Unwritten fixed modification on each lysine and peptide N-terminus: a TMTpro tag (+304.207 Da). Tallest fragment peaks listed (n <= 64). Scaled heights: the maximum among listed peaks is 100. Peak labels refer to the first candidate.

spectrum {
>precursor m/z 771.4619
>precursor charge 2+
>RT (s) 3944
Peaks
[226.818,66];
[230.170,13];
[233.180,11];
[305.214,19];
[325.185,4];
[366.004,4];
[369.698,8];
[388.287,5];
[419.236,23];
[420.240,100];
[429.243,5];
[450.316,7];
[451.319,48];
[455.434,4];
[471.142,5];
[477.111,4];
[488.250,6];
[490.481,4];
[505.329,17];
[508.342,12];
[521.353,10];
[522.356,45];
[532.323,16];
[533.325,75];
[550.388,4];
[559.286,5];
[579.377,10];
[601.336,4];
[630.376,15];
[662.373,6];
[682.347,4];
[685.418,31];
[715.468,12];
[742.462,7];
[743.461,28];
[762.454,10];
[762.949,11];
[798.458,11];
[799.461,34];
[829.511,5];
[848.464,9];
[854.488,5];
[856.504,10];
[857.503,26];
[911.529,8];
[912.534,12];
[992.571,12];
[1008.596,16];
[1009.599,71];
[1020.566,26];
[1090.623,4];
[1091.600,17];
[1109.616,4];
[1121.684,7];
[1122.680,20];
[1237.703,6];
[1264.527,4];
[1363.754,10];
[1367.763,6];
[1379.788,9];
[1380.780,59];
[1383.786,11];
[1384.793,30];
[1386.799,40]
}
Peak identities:
305.214 cleaved tag
325.185 internal PIN
420.240 b1
451.319 y1
488.250 internal PINY
505.329 a2
522.356 y2
533.325 b2
559.286 internal PINYA
630.376 b3
685.418 y3
715.468 a4
743.461 b4
762.454 prec-H2O(2+)
762.949 prec-NH3(2+)
799.461 y4
829.511 a5
857.503 b5
992.571 y6-NH3
1009.599 y6
1020.566 b6
1091.600 b7
1122.680 y7
Proposed peptides: {"DLPINYAK": 0.80, "DIPINYAK": 0.15}
Observed mass: 1540.909 Da

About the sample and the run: Sample organism: Bdellovibrio bacteriovorus HD100. Sample conditions: strain: HD100 and K-12 MG1655; material: cell pellet; genotype: wild type; medium: Ca/HEPES buffer. The enzyme used for digestion was trypsin. Note that the instrument was Orbitrap Fusion Lumos.